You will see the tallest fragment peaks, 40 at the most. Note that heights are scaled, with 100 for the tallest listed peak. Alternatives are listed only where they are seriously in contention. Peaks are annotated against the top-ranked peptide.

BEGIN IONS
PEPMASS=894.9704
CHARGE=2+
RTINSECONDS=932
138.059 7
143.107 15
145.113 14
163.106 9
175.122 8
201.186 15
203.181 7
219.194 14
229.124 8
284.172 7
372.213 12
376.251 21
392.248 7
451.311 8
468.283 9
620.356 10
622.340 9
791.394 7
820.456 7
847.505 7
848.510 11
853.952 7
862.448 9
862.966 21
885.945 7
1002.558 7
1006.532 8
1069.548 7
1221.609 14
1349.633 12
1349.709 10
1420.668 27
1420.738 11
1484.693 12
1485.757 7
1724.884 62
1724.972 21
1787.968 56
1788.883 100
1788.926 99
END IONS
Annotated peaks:
ion	m/z
y1	175.122
b1	376.251
y6	622.340
b7	820.456
precursor-64^2	862.966
precursor-18^2	885.945
b9-18	1002.558
y10-64	1006.532
precursor	1788.926
Best match: [+304.2054]-AGAGSATLSM[+15.9949]AYAAAR (prob. 90%)
Modified residues: an iTRAQ 8-plex tag on the N-terminus and oxidation on M10 | Formula: C68[13C]7H125N22[15N]O25S | Precursor mass error: +6.7 ppm | Explained intensity: 26% | Backbone bonds with an ion: 4 of 15 | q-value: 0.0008 | Observed mass: 1787.926 Da | Residues the ladder does not order: G2-T7, L8-M10, A11-A15

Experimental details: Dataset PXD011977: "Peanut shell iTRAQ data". The sample was obtained from Arachis hypogaea. Experimental condition: run type: fraction series; material: shell; extract: high-pH reversed-phase peptide fraction; itraq channels: mixed treatment conditions. The protease here was trypsin. Which instrument? TripleTOF 5600.